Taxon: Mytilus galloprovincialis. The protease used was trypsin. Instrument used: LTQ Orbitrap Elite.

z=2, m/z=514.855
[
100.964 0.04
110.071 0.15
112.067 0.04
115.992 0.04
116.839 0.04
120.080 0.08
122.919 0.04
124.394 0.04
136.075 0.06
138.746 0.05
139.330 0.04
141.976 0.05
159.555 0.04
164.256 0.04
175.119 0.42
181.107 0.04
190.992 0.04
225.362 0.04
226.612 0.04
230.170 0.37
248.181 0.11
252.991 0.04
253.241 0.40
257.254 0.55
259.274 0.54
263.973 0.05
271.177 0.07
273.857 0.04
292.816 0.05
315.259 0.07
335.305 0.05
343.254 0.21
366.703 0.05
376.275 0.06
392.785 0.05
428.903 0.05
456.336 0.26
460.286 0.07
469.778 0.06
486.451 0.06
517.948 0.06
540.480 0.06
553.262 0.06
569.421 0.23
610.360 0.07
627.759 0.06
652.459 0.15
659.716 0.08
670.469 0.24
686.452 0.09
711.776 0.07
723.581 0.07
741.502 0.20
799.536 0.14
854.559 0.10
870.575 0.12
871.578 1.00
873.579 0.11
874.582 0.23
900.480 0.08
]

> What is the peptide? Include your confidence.
- (tmt)-LLITALR - 95%

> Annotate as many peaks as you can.
y1 = 175.119, y4 = 460.286, y6 = 686.452, b1 = 343.254, b2 = 456.336, b3 = 569.421, b4 = 670.469, b5 = 741.502, y2-NH3 = 271.177, b4-H2O = 652.459, a1 = 315.259, whole tag = 230.170

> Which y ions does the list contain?
y1, y4 and y6.